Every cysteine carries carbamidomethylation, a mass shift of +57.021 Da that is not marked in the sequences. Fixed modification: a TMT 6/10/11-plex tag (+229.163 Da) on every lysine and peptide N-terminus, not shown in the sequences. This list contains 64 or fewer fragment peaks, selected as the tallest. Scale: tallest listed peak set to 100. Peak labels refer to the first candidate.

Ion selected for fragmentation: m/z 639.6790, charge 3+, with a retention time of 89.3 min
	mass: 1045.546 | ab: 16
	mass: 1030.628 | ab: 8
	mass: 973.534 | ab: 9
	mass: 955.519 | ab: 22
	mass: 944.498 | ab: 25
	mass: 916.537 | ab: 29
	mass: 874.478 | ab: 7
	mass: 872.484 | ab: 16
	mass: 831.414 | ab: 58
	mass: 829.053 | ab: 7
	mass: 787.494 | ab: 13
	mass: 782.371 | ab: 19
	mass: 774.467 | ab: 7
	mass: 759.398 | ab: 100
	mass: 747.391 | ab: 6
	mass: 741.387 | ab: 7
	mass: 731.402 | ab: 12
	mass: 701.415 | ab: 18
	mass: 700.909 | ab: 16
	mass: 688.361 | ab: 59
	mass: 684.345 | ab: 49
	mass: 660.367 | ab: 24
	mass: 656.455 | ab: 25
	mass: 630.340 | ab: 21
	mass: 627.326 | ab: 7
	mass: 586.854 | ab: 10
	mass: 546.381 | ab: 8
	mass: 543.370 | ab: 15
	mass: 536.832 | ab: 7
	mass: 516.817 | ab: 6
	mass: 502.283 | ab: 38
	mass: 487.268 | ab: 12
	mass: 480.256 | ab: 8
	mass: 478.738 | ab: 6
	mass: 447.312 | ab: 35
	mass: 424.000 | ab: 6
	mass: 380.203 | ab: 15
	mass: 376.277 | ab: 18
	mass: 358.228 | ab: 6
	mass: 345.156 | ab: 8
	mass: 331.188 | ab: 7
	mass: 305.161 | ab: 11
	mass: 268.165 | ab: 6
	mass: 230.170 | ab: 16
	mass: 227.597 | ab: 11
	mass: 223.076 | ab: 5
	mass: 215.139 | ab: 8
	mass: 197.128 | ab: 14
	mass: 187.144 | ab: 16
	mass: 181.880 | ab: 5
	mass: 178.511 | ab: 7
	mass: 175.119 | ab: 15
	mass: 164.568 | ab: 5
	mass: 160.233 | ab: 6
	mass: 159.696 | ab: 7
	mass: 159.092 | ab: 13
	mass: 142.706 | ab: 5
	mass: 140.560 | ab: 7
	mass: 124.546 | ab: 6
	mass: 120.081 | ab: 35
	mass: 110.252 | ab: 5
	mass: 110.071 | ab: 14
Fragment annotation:
| m/z | ion |
|---|---|
| 175.119 | y1 |
| 480.256 | y4 |
| 627.326 | y5 |
| 684.345 | y6 |
| 831.414 | y7 |
| 944.498 | y8 |
| 1045.546 | y9 |
| 358.228 | b2 |
| 502.283 | b4 |
| 688.361 | b5 |
| 759.398 | b6 |
| 872.484 | b7 |
| 973.534 | b8 |
| 305.161 | y2-NH3 |
| 741.387 | b6-H2O |
| 955.519 | b8-H2O |
| 660.367 | a5 |
| 731.402 | a6 |
| 187.144 | internal LT-CO |
| 197.128 | internal LT-H2O |
| 215.139 | internal LT |
| 345.156 | internal SWA |
| 120.081 | imm. F |
| 159.092 | imm. W |
| 230.170 | whole tag |
Top hit: GAGSWALTLFGFSAFR
Probability: 99%
PTMs: only the fixed ones | Calculated monoisotopic mass: 1916.0148 Da | Mass error: +0.2 ppm
Likely interfering peptide: TVLIMELINNVAK (3+), giving y1 376.277, y2 447.312, b3 543.370, y3 546.381, b4 656.455, y5 774.467, b5 787.494, b6 916.537

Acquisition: The sample is from Mus musculus. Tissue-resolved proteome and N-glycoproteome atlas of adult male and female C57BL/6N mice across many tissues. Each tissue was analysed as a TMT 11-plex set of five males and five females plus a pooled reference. Conditions of this sample: strain: C57BL/6N; sex: male and female mixed in TMT set. Peptides were produced with trypsin as the protease. The peptide ions were fragmented by HCD; the mass spectrometer was Orbitrap Exploris 240.